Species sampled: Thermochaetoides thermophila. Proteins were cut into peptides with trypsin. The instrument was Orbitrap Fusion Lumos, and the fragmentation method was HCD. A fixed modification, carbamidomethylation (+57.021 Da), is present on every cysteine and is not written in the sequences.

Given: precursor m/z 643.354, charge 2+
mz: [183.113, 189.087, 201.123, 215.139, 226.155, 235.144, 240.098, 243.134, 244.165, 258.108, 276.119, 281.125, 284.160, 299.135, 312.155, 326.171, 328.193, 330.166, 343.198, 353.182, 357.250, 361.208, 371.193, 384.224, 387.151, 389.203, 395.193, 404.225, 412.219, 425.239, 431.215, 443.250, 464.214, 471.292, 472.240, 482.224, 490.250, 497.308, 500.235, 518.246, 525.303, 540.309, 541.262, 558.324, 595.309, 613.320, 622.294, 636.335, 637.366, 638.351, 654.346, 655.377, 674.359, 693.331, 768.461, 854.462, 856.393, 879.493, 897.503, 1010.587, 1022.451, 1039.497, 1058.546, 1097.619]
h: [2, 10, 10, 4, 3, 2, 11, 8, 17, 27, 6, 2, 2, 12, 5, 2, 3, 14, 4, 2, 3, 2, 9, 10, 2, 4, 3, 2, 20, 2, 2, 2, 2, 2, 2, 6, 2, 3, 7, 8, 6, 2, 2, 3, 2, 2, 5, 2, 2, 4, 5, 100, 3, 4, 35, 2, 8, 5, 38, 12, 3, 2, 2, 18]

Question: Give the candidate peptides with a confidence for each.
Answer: STSLEIPSNLPK, probability 99%

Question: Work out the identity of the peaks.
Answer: {"183.11": "int(SL-H2O)", "189.09": "b2", "201.12": "int(SL)", "215.14": "int(LE-CO)", "226.16": "y2-H2O", "243.13": "int(LE)", "244.17": "y2", "258.11": "b3-H2O", "276.12": "b3", "281.13": "int(PSN-H2O)", "299.14": "int(PSN)", "312.16": "int(SLE-H2O)", "328.19": "y6(2+)", "330.17": "int(SLE)", "357.25": "y3", "361.21": "a4", "371.19": "b4-H2O", "389.20": "b4", "412.22": "int(IPSN)", "431.22": "int(TSLE)", "443.25": "int(SLEI)", "471.29": "y4", "490.25": "a5", "500.24": "b5-H2O", "518.25": "b5", "540.31": "y5-H2O", "558.32": "y5", "613.32": "b6-H2O", "637.37": "y6-H2O", "638.35": "y6-NH3", "655.38": "y6", "768.46": "y7", "879.49": "y8-H2O", "897.50": "y8", "1010.59": "y9", "1097.62": "y10"}

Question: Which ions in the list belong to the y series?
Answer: y2, y3, y4, y5, y6, y7, y8, y9 and y10.

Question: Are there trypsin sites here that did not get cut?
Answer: No.